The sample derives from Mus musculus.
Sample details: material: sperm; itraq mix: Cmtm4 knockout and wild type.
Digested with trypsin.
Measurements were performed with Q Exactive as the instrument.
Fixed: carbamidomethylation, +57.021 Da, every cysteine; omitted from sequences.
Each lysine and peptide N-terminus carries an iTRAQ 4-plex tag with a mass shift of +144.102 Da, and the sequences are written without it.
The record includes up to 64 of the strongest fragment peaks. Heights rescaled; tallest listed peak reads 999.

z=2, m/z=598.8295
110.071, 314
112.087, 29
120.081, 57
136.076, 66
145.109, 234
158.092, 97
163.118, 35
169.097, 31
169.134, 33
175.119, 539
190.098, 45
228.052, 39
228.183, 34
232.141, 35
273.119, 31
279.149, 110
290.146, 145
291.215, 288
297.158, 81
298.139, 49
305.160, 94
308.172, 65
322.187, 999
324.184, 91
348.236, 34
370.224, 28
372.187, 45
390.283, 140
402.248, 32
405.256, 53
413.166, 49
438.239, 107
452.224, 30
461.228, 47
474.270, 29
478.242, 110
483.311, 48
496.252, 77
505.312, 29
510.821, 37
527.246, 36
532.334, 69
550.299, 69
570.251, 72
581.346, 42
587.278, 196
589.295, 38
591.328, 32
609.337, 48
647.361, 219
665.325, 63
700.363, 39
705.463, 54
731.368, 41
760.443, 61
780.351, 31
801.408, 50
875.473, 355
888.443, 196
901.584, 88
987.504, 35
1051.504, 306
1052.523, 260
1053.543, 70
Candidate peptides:
* KDDEVFR (95%)
PTMs: only the fixed ones; Chemical formula: C47[13C]6H85N13[15N]2O16; Theoretical neutral mass: 1195.6441 Da; Cleavages seen: 5 of 6; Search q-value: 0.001; Protein: Glutamate receptor ionotropic, delta-2 (Grid2, Q61625); Protein positions: 39-45; Stretches of unproven order: E4-V5
Peak identities: 175.119 -> y1, 322.187 -> y2, 550.299 -> y4, 665.325 -> y5, 780.351 -> y6, 532.334 -> b2, 647.361 -> b3, 875.473 -> b5, 438.239 -> b5++, 158.092 -> y1-NH3, 305.160 -> y2-NH3, 112.087 -> imm. R-NH3, 120.081 -> imm. F, 145.109 -> cleaved tag